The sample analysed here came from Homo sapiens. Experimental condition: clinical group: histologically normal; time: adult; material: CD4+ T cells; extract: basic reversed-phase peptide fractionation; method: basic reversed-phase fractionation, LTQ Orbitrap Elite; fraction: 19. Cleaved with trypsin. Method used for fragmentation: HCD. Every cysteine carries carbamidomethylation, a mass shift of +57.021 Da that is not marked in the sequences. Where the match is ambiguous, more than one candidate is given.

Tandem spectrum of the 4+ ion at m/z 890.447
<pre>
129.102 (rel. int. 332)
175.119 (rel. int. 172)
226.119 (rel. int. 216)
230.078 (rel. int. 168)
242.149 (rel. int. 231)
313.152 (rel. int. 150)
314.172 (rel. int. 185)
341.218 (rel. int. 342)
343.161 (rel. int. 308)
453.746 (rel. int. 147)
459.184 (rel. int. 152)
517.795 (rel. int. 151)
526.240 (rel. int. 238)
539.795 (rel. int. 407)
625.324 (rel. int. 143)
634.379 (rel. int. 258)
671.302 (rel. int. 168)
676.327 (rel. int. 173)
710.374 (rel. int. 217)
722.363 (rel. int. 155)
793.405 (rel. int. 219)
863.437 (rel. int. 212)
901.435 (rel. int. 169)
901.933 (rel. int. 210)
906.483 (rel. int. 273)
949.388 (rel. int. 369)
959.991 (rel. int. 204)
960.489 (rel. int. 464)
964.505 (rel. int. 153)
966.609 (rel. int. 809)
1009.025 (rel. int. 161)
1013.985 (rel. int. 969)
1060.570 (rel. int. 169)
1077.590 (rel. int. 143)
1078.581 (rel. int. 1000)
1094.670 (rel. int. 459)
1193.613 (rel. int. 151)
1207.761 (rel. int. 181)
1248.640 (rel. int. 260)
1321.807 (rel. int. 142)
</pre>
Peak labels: y3 at 341.218, y5 at 634.379, y9 at 1078.581, y9++ at 539.795, y10 at 1193.613, y15++ at 901.435, y17++ at 1013.985, y17+++ at 676.327, b9 at 964.505, b10 at 1077.590, b13++ at 710.374, y1-H2O at 129.102, b10-NH3 at 1060.570, internal-PQS at 313.152, internal-LND at 343.161, internal-PGYHA at 526.240, internal-PQSTEQ at 671.302, y15++ iso1 at 901.933
Peptide: (+43.01)-KPGYHAPVALLNDIPQSTEQYDPFAEHRPPK (prob. 0.90)
Formula: C161H240N44O48
Cleavages seen: 9 of 30
Source protein: Splicing factor 3B subunit 1 (SF3B1, O75533)
Location: 81-111
Protein's organism: Homo sapiens
Observed mass: 3557.759 Da
Stretches of unproven order: K1-A9, L11-D13, P15-Q16, S17-Y21, P23-E26, H27-R28, P29-K31